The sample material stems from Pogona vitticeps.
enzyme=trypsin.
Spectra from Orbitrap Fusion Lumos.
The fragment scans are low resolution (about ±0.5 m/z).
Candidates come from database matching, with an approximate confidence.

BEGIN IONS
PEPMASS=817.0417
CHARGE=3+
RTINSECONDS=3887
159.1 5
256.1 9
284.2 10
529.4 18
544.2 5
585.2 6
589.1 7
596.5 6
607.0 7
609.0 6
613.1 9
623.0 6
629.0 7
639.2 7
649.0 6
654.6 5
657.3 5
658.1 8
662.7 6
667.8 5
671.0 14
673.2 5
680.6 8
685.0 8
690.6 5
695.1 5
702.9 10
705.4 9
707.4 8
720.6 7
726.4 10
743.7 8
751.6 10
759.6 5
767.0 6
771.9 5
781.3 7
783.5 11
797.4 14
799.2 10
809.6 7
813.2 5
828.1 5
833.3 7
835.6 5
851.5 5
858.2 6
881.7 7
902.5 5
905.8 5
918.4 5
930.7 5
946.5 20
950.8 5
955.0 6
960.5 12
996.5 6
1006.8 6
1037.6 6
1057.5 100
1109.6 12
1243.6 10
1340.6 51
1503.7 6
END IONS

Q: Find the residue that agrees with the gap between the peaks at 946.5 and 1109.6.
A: Spacing 163.1 -> tyrosine (Y), residue mass 163.1.

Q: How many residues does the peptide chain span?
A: Its length is 19 residues.

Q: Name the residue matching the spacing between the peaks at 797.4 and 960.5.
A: Between the peaks lies a gap of 163.1, matching tyrosine (Y), for which the residue mass is 163.1.

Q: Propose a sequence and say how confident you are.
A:
1) IC[Carbamidomethyl]EPLLGYYPWPYNYQGC[Carbamidomethyl]R (99%)

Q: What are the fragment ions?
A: 797.4: y6 | 960.5: y7 | 1057.5: y8 | 529.4: y8++ | 1243.6: y9 | 1340.6: y10 | 671.0: y10++ | 1503.7: y11 | 726.4: b6 | 783.5: b7 | 946.5: b8 | 1109.6: b9 | 256.1: b2-H2O | 159.1: immonium W